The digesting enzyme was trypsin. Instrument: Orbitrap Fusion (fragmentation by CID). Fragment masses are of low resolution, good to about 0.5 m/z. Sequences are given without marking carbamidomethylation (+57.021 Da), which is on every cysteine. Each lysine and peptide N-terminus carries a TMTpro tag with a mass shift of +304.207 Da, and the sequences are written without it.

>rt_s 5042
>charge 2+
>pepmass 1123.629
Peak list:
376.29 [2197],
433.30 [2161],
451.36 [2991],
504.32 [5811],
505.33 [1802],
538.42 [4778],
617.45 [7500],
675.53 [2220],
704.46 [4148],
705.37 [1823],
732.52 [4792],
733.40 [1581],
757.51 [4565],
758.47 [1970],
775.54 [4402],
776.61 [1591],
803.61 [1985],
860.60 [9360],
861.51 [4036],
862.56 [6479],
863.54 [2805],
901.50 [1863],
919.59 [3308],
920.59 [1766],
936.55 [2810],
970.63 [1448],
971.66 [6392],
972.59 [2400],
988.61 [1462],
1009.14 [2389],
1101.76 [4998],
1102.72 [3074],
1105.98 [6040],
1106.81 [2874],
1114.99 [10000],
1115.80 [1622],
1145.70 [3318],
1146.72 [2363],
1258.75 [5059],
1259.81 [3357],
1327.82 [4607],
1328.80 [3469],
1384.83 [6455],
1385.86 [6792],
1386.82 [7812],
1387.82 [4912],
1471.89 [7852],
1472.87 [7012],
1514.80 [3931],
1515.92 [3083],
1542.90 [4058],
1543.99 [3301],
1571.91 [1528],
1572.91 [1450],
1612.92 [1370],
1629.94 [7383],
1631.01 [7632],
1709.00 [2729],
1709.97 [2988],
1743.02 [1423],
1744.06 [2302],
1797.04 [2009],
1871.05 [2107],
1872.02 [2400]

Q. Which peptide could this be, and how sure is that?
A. AGAISASGPELQGAGHSK
Confidence in the match: 99%

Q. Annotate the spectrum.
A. 376.29 b1, 433.30 b2, 451.36 y1, 504.32 b3, 505.33 b3 iso1, 538.42 y2, 617.45 b4, 675.53 y3, 704.46 b5, 705.37 b5 iso1, 732.52 y4, 733.40 y4 iso1, 757.51 b6-H2O, 758.47 b6-H2O iso1, 775.54 b6, 776.61 b6 iso1, 803.61 y5, 860.60 y6, 861.51 y6 iso1, 862.56 b7, 863.54 b7 iso1, 901.50 b8-H2O, 919.59 b8, 920.59 b8 iso1, 970.63 y7-H2O, 988.61 y7, 1101.76 y8, 1102.72 y8 iso1, 1114.99 parent-H2O++, 1145.70 b10, 1146.72 b10 iso1, 1258.75 b11, 1259.81 b11 iso1, 1327.82 y10, 1328.80 y10 iso1, 1384.83 y11, 1385.86 y11 iso1, 1386.82 b12, 1387.82 b12 iso1, 1471.89 y12, 1472.87 y12 iso1, 1514.80 b14, 1515.92 b14 iso1, 1542.90 y13, 1543.99 y13 iso1, 1571.91 b15, 1572.91 b15 iso1, 1612.92 y14-NH3, 1629.94 y14, 1631.01 y14 iso1, 1709.00 b16, 1709.97 b16 iso1, 1743.02 y15, 1797.04 y16-NH3, 1871.05 y17, 1872.02 y17 iso1

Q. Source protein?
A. Neuroblast differentiation-associated protein AHNAK (AHNAK, Q09666), residues 226 to 243.

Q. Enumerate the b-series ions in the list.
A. b1, b2, b3, b4, b5, b6, b7, b8, b10, b11, b12, b14, b15 and b16.

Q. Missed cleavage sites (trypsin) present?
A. None were missed.

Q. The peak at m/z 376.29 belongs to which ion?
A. The peak at m/z 376.29 comes from b1, that is, the first residue (A), charge 1+.